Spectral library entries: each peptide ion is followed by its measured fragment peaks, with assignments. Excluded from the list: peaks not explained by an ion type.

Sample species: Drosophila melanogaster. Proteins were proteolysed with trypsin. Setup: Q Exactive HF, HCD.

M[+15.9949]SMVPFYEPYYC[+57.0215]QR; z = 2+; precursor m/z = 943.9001
136.0763,13 [immonium Y]
171.0761,36 [b2-CH4SO]
175.1193,16 [y1]
207.0797,23 [a2]
217.0647,17 [b2-H2O]
217.1333,45 [internal PF-CO]
219.0798,31 [internal SM]
235.0744,471 [b2]
245.1278,51 [internal PF]
302.1164,64 [b3-CH4SO]
318.1486,17 [internal SMV]
338.1196,64 [a3]
348.1039,67 [b3-H2O]
366.1145,530 [b3]
401.1848,28 [b4-CH4SO]
408.1927,31 [internal PFY]
437.1877,84 [a4]
463.2112,19 [y3]
465.1833,58 [b4]
537.2350,46 [internal PFYE]
626.2773,14 [y4]
869.3629,34 [y6-NH3]
886.3870,291 [y6]
997.4220,15 [y7-H2O]
1015.4292,81 [y7]
1178.4941,93 [y8]
1325.5587,50 [y9]
1405.5872,37 [y10-NH3]
1422.6151,999 [y10]
1521.6808,59 [y11]
Confidence: 98%

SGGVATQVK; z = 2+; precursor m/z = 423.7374
60.0451,240 [a1]
72.0816,999 [immonium V]
84.0451,211 [immonium Q-NH3]
84.0815,162 [immonium K-NH3]
101.0717,106 [immonium Q]
117.0660,193 [a2]
129.1025,573 [y1-H2O]
130.0868,167 [y1-NH3]
145.0607,266 [b2]
147.1129,309 [y1]
202.0823,329 [b3]
246.1811,91 [y2]
273.1545,174 [a4]
283.1396,79 [b4-H2O]
301.1512,122 [b4]
475.2858,145 [y4]
528.3134,73 [y5-H2O]
546.3258,347 [y5]
Confidence: 99%